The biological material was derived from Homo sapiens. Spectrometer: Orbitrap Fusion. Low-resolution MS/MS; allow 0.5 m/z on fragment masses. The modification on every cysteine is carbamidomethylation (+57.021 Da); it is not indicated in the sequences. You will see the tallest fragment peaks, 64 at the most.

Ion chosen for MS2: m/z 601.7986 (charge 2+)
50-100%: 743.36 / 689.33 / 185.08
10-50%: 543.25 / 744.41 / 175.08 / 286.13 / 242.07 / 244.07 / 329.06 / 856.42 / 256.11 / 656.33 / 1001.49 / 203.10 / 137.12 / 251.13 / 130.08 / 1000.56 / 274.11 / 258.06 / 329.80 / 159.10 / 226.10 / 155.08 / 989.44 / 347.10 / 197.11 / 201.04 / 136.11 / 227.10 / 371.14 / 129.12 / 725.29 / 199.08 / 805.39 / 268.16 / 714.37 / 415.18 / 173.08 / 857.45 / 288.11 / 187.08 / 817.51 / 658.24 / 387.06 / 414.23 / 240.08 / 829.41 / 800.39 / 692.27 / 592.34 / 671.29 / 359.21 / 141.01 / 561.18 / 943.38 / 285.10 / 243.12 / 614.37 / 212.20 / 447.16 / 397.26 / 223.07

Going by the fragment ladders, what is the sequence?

Taking the precursor at m/z 601.7986 with its charge of 2+, we get a neutral mass of 1201.583 Da.

Start at 19.018 (water plus a proton) and follow the y series from the C-terminus:
y? 185.08: +166.06 = an unresolved gap
y? 286.13: +101.05 = T
y? 415.18: +129.05 = E
y? 543.25: +128.07 = K/Q
y? 656.33: +113.08 = L/I
y? 743.36: +87.03 = S
y? 856.42: +113.06 = L/I
y? 943.38: +86.96 = S
y? 1000.56: +57.18 = G
Going from the last y ion to the whole peptide (MH+): 202.03 = a gap that fits A + M, or D + S, or T + T (order open)

The b series goes from the N-terminus, and its starting value is a proton (1.007):
b2 203.10: +202.09 = a gap that fits A + M, or D + S, or T + T (order open)
b4 347.10: +144.00 = a gap that fits G + S (order open)

These singly charged ions give only part of the sequence: (202.09 Da)GSLSL(K/Q)ET(166.06 Da). I and L are not distinguished.

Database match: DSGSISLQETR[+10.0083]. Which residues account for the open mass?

202.09 = DS (calculated 202.059)
166.06 = R[+10.0083] (calculated 166.109)
Whole peptide: calculated 1201.581 Da, measured 1201.583.

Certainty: confident, 99%
Identified fragments:
185.08,y1
286.13,y2
415.18,y3
543.25,y4
656.33,y5
743.36,y6
856.42,y7
943.38,y8
1000.56,y9
203.10,b2
347.10,b4
268.16,y2-H2O
242.07,b3-H2O
329.06,b4-H2O
1001.49,b10-NH3
175.08,a2
744.41,y6 isotope
857.45,y7 isotope